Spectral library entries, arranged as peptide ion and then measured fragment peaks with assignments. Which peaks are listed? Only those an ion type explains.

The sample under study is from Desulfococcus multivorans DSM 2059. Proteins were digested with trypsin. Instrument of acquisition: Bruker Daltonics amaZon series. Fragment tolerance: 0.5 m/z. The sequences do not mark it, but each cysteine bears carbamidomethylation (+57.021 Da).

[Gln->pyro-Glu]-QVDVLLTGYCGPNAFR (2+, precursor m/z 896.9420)
pk 322.3 144 y(2)
pk 538.3 298 b(5)
pk 604.4 184 y(5)
pk 651.5 131 b(6)
pk 661.4 329 y(6)
pk 752.5 285 b(7)
pk 791.4 159 b(8)-H2O
pk 791.8 241 y(14)++
pk 821.3 410 y(7)
pk 887.9 999 prec-H2O++
pk 972.5 313 b(9)
pk 984.4 544 y(8)
pk 1024.5 76 y(9)-NH3
pk 1041.4 994 y(9)
pk 1132.6 216 b(10)
pk 1142.5 196 y(10)
pk 1255.6 119 y(11)
pk 1368.9 92 y(12)
Reliability: high

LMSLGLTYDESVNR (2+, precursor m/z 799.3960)
pk 289.1 274 y(2)
pk 388.2 381 y(3)
pk 475.3 330 y(4)
pk 597.3 311 b(6)-H2O
pk 604.3 278 y(5)
pk 615.4 257 b(6)
pk 633.8 235 y(11)++
pk 677.4 268 y(12)++
pk 698.4 356 b(7)-H2O
pk 719.4 678 y(6)
pk 861.5 183 b(8)-H2O
pk 879.4 229 b(8)
pk 882.4 999 y(7)
pk 983.5 918 y(8)
pk 1153.6 527 y(10)
Reliability: high